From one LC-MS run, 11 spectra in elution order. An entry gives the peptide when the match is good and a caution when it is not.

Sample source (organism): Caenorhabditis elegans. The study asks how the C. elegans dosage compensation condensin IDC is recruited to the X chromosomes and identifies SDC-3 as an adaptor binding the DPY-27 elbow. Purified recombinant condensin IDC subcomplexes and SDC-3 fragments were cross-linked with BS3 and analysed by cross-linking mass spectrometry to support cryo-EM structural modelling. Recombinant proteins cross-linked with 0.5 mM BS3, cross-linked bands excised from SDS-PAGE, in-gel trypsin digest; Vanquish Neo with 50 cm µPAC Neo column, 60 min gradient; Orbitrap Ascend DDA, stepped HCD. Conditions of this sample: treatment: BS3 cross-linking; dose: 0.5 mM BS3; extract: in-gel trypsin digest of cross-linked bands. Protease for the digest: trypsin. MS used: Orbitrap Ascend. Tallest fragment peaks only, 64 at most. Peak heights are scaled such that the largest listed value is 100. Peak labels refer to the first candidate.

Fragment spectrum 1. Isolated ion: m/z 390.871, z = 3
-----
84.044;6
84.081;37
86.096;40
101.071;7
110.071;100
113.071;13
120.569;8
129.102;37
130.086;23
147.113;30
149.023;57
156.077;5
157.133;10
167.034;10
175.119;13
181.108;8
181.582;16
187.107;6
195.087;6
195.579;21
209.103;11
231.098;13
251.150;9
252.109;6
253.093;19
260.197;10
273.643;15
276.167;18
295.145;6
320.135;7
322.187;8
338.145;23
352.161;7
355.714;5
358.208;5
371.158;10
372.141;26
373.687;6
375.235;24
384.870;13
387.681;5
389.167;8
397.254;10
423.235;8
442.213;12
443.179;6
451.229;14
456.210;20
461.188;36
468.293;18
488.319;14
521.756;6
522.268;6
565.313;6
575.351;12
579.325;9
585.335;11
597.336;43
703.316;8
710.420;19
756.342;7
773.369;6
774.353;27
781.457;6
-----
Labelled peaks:
m/z 147.113: y1
m/z 260.197: y2
m/z 397.254: y3
m/z 468.293: y4
m/z 597.336: y5
m/z 710.420: y6
m/z 355.714: y6++
m/z 781.457: y7
m/z 253.093: b2
m/z 195.579: b3++
m/z 461.188: b4
m/z 231.098: b4++
m/z 703.316: b6
m/z 352.161: b6++
m/z 774.353: b7
m/z 387.681: b7++
m/z 456.210: b8++
m/z 129.102: y1-H2O
m/z 130.086: y1-NH3
m/z 579.325: y5-H2O
m/z 372.141: b3-H2O
m/z 443.179: b4-H2O
m/z 756.342: b7-H2O
m/z 384.870: precursor-H2O+++
m/z 181.108: int HA-CO
m/z 209.103: int HA
m/z 251.150: int HL
m/z 320.135: int EAH-H2O
m/z 322.187: int HAL
m/z 338.145: int EAH
m/z 451.229: int HALE
m/z 84.044: immonium E-H2O
m/z 84.081: immonium K-NH3
m/z 86.096: immonium L/I
m/z 110.071: immonium H
Rank 1: HN[Deamidated]HALEAHLK, probable, 95%
Formula: C51H79N17O15; Backbone bonds with an ion: 8 of 9; Taxon: Caenorhabditis elegans

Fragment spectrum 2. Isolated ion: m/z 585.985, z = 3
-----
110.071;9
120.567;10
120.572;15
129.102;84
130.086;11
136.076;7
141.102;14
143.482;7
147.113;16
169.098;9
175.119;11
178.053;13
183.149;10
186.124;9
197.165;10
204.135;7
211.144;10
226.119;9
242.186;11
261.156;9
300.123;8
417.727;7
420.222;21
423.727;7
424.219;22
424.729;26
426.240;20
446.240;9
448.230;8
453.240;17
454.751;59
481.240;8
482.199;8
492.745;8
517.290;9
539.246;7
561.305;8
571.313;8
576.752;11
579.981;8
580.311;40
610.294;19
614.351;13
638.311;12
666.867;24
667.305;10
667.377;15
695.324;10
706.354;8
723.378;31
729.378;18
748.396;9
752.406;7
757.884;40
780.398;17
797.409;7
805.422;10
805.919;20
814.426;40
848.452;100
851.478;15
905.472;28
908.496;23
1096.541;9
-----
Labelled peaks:
m/z 147.113: y1
m/z 261.156: y2
m/z 424.219: y3
m/z 539.246: y4
m/z 638.311: y5
m/z 848.452: y7
m/z 424.729: y7++
m/z 517.290: y8++
m/z 757.884: y12++
m/z 814.426: y13++
m/z 242.186: b2
m/z 723.378: b6
m/z 908.496: b7
m/z 454.751: b7++
m/z 666.867: b11++
m/z 748.396: b12++
m/z 805.422: b13++
m/z 129.102: y1-H2O
m/z 130.086: y1-NH3
m/z 805.919: y13-NH3++
m/z 706.354: b6-NH3
m/z 446.240: b7-NH3++
m/z 579.981: precursor-H2O+++
m/z 580.311: precursor-NH3+++
m/z 183.149: int PL-CO
m/z 211.144: int PL
m/z 482.199: int SQEH
m/z 110.071: immonium H
m/z 136.076: immonium Y
Rank 1: KLSQEHK[Carbamidomethyl]PLVDYNK, favoured, 70%

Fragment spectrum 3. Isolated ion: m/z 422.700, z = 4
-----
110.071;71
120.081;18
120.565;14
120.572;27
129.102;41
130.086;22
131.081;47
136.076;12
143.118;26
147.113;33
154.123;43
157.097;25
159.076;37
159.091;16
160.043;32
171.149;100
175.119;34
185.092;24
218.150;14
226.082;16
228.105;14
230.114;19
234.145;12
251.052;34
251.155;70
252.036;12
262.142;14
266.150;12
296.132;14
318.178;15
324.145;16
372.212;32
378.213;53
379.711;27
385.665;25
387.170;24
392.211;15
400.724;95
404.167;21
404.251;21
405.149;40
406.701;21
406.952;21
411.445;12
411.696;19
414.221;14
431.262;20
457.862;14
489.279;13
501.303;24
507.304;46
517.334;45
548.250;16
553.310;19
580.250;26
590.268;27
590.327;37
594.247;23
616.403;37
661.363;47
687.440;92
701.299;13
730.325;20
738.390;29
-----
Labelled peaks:
m/z 147.113: y1
m/z 218.150: y2
m/z 404.251: y4
m/z 501.303: y5
m/z 251.155: y5++
m/z 324.145: b2
m/z 594.247: b8++
m/z 457.862: b10+++
m/z 129.102: y1-H2O
m/z 130.086: y1-NH3
m/z 406.701: precursor-CH4SO++++
m/z 110.071: immonium H
m/z 120.081: immonium F
m/z 159.091: immonium W
m/z 406.952: precursor-CH4SO++++ M+1
Rank 1: HWSKFM[Oxidation]C[Carbamidomethyl]H[Carbamidomethyl]PSVAK, outside chance, 30% / HWSK[Carbamidomethyl]FM[Oxidation]C[Carbamidomethyl]HPSVAK, outside chance, 30% / [Carbamidomethyl]-HWSKFM[Oxidation]C[Carbamidomethyl]HPSVAK, outside chance, 5%

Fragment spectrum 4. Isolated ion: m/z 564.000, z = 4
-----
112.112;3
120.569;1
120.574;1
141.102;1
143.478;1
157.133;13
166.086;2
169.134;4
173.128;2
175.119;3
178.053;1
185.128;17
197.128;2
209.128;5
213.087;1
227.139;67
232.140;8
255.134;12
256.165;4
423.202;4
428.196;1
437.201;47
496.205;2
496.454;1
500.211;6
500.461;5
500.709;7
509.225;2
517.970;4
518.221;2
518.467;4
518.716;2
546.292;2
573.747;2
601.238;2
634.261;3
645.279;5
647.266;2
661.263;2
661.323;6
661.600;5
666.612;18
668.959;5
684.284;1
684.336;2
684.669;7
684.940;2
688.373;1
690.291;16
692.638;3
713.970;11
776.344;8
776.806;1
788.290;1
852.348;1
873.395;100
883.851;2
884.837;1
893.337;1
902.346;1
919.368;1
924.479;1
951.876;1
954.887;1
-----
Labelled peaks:
m/z 175.119: y1
m/z 232.140: y2
m/z 423.202: y7++
m/z 509.225: y9++
m/z 573.747: y10++
m/z 647.266: y11++
m/z 601.238: y15+++
m/z 634.261: y16+++
m/z 666.612: y17+++
m/z 500.211: y17++++
m/z 690.291: y18+++
m/z 517.970: y18++++
m/z 713.970: y19+++
m/z 185.128: b2
m/z 256.165: b3
m/z 500.709: y9-NH3++
m/z 157.133: a2
m/z 500.461: y17++++ M+1
m/z 518.221: y18++++ M+1
Rank 1: LAAPVEVEEM[Oxidation]EGDNNRNDGR and a sodium ion in place of a proton (+21.982 Da), position not fixed by the fragments, probable, 90%
Taxon: Caenorhabditis elegans

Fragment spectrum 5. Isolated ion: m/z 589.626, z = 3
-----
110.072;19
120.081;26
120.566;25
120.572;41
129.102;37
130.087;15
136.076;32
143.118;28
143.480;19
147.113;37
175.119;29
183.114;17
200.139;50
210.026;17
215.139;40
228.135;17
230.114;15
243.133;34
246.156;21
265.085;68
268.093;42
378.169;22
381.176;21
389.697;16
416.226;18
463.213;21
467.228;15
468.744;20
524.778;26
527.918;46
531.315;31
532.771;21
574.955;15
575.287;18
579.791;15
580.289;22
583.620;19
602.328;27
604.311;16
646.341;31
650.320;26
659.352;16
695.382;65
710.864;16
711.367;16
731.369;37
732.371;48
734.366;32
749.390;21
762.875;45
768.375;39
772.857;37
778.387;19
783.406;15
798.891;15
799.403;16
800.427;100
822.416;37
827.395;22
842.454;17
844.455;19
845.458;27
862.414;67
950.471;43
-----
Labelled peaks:
m/z 147.113: y1
m/z 762.875: y12++
m/z 827.395: y13++
m/z 243.133: b2
m/z 129.102: y1-H2O
m/z 130.087: y1-NH3
m/z 215.139: a2
m/z 583.620: precursor-H2O+++
m/z 120.081: immonium F
m/z 136.076: immonium Y
Rank 1: LENEQD[Carbamidomethyl]AYSRPLFK, outside chance, 20% / LENE[Carbamidomethyl]QDAYSRPLFK, outside chance, 15%

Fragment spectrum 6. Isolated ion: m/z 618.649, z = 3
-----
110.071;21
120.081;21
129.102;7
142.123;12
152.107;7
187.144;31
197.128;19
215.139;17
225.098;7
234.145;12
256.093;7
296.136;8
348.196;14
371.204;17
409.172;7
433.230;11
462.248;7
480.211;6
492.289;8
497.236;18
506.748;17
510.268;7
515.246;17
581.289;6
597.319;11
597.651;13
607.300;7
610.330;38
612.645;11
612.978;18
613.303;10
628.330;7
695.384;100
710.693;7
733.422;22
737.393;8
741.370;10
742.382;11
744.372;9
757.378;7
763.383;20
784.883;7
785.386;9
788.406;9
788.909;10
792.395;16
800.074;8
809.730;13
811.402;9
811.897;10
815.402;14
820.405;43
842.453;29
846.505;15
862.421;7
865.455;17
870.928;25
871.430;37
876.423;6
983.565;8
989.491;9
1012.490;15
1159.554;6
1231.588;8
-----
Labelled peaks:
m/z 234.145: y2
m/z 371.204: y3
m/z 695.384: y6
m/z 348.196: y6++
m/z 842.453: y7
m/z 989.491: y8
m/z 1231.588: y10
m/z 741.370: y12++
m/z 784.883: y13++
m/z 820.405: y14++
m/z 870.928: y15++
m/z 215.139: b2
m/z 510.268: b5
m/z 737.393: b7
m/z 865.455: b8
m/z 433.230: b8++
m/z 1012.490: b9
m/z 506.748: b9++
m/z 1159.554: b10
m/z 129.102: y1-H2O
m/z 788.406: y14-CH4SO++
m/z 811.402: y14-H2O++
m/z 811.897: y14-NH3++
m/z 862.421: y15-NH3++
m/z 197.128: b2-H2O
m/z 187.144: a2
m/z 597.319: precursor-CH4SO+++
m/z 612.645: precursor-H2O+++
m/z 612.978: precursor-NH3+++
m/z 225.098: int SH
m/z 296.136: int ASH
m/z 462.248: int PNIH
m/z 110.071: immonium H
m/z 120.081: immonium F
m/z 597.651: precursor-CH4SO+++ M+1
m/z 785.386: y13++ M+1
m/z 788.909: y14-CH4SO++ M+1
m/z 871.430: y15++ M+1
Rank 1: LTASHINQM[Oxidation]FPNIHSK, secure, 99%
Formula: C81H128N24O24S; Backbone bonds with an ion: 12 of 15; Taxon: Caenorhabditis elegans

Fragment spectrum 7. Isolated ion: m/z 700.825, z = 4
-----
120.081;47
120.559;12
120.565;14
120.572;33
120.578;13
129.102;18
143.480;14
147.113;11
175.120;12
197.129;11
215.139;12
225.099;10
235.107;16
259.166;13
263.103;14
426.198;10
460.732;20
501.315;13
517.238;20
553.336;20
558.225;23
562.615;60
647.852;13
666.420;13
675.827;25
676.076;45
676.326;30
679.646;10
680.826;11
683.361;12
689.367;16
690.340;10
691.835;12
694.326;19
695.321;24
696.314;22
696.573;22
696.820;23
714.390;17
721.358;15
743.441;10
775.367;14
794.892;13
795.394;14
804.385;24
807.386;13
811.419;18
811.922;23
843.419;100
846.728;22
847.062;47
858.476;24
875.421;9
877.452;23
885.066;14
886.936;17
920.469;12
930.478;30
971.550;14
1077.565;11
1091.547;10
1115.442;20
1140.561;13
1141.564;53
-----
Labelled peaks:
m/z 175.120: y1
m/z 501.315: y4
m/z 743.441: y6
m/z 858.476: y7
m/z 971.550: y8
m/z 721.358: y12++
m/z 794.892: y13++
m/z 843.419: y14++
m/z 562.615: y14+++
m/z 886.936: y15++
m/z 846.728: y21+++
m/z 885.066: y22+++
m/z 263.103: b2
m/z 1115.442: b9
m/z 558.225: b9++
m/z 811.419: y14-CH4SO++
m/z 235.107: a2
m/z 696.314: precursor-H2O++++
m/z 120.081: immonium F
m/z 795.394: y13++ M+1
m/z 811.922: y14-CH4SO++ M+1
m/z 847.062: y21+++ M+1
Rank 1: FDNTDKRC[Trioxidation]SPFGM[Oxidation]EHLDEIVVQR, favoured, 75%

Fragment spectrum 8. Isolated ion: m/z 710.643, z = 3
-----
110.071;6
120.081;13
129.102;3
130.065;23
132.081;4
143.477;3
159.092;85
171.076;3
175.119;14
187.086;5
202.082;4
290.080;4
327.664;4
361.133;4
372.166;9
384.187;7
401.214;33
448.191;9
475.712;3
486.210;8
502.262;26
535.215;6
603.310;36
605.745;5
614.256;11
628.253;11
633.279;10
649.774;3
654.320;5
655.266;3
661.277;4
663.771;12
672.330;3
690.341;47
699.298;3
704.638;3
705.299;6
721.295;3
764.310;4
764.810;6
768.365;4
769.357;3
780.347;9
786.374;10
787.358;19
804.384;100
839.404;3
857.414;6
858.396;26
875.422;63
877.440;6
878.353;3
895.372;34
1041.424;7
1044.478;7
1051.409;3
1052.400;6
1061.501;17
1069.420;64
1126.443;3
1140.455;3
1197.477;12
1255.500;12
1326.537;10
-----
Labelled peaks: no assignments
Rank 1: no reliable match

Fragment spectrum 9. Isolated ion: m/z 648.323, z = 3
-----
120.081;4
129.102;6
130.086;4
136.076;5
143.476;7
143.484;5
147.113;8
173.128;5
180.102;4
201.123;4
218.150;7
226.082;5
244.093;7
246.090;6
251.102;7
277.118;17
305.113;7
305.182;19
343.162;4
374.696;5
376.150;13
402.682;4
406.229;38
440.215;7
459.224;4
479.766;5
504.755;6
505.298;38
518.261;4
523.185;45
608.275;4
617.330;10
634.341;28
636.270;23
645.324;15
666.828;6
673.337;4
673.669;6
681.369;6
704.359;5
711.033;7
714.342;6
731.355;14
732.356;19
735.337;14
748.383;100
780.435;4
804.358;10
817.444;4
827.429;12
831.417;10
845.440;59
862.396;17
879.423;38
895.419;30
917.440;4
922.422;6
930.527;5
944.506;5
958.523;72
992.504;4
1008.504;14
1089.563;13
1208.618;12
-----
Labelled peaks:
m/z 147.113: y1
m/z 218.150: y2
m/z 305.182: y3
m/z 406.229: y4
m/z 505.298: y5
m/z 634.341: y6
m/z 748.383: y7
m/z 374.696: y7++
m/z 895.419: y8
m/z 1008.504: y9
m/z 504.755: y9++
m/z 1208.618: y11
m/z 523.185: b4
m/z 636.270: b5
m/z 735.337: b6
m/z 129.102: y1-H2O
m/z 130.086: y1-NH3
m/z 201.123: y2-NH3
m/z 731.355: y7-NH3
m/z 831.417: y8-CH4SO
m/z 944.506: y9-CH4SO
m/z 804.358: b7-H2O
m/z 917.440: b8-H2O
m/z 608.275: a5
m/z 226.082: int NE-H2O
m/z 244.093: int NE
m/z 343.162: int NEV
m/z 136.076: immonium Y
Rank 1: [Acetyl]-DYAMIVSLLM[Oxidation]NEVTSAK, favoured, 75%

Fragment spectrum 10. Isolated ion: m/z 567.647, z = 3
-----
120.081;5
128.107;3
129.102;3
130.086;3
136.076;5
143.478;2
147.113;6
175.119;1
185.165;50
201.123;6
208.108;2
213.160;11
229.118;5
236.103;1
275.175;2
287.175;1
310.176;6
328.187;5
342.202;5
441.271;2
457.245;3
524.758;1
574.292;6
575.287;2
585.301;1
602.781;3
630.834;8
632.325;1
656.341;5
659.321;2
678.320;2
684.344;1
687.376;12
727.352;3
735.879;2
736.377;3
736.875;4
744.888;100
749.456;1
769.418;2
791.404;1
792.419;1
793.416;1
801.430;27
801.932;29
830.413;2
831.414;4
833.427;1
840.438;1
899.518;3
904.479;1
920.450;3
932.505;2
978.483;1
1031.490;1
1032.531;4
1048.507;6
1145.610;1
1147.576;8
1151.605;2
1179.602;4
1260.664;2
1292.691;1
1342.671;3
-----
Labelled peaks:
m/z 147.113: y1
m/z 310.176: y2
m/z 457.245: y3
m/z 585.301: y4
m/z 656.341: y5
m/z 769.418: y6
m/z 920.450: y7
m/z 1048.507: y8
m/z 524.758: y8++
m/z 1147.576: y9
m/z 574.292: y9++
m/z 1260.664: y10
m/z 630.834: y10++
m/z 687.376: y11++
m/z 744.888: y12++
m/z 801.430: y13++
m/z 213.160: b2
m/z 328.187: b3
m/z 441.271: b4
m/z 932.505: b8
m/z 129.102: y1-H2O
m/z 130.086: y1-NH3
m/z 1031.490: y8-NH3
m/z 735.879: y12-H2O++
m/z 736.377: y12-NH3++
m/z 792.419: y13-H2O++
m/z 185.165: a2
m/z 201.123: int ID-CO
m/z 229.118: int ID
m/z 342.202: int IDL
m/z 120.081: immonium F
m/z 136.076: immonium Y
m/z 736.875: y12-NH3++ M+1
m/z 801.932: y13++ M+1
Rank 1: VIDLIVQELAQFYK, carrying a sodium ion in place of a proton (+21.982 Da) at an undetermined site, probable, 90%
Taxon: Caenorhabditis elegans

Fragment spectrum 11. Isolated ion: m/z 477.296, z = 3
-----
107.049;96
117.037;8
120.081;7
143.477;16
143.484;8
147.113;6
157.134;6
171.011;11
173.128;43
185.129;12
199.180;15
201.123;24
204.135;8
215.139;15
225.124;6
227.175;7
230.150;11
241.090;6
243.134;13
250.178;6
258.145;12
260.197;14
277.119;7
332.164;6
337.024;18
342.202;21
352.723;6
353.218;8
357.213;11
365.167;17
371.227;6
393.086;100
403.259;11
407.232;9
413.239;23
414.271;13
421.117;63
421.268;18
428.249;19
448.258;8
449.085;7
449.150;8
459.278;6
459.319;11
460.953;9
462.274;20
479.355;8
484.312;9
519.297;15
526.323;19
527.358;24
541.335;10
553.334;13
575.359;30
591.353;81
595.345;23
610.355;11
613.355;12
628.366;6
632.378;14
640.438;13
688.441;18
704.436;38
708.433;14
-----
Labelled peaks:
m/z 147.113: y1
m/z 260.197: y2
m/z 407.232: y3
m/z 591.353: y5
m/z 704.436: y6
m/z 352.723: y6++
m/z 243.134: b2
m/z 342.202: b3
m/z 413.239: b4
m/z 526.323: b5
m/z 613.355: b6
m/z 414.271: y4-CH4SO
m/z 527.358: y5-CH4SO
m/z 640.438: y6-CH4SO
m/z 225.124: b2-H2O
m/z 595.345: b6-H2O
m/z 708.433: b7-H2O
m/z 215.139: a2
m/z 332.164: int LAM[Oxidation]
m/z 371.227: int VALS
Rank 1: [Acetyl]-SLVALSLILAM[Oxidation]LK, probable, 90%
Formula: C66H120N14O18S; Backbone bonds with an ion: 10 of 12; Taxon: Caenorhabditis elegans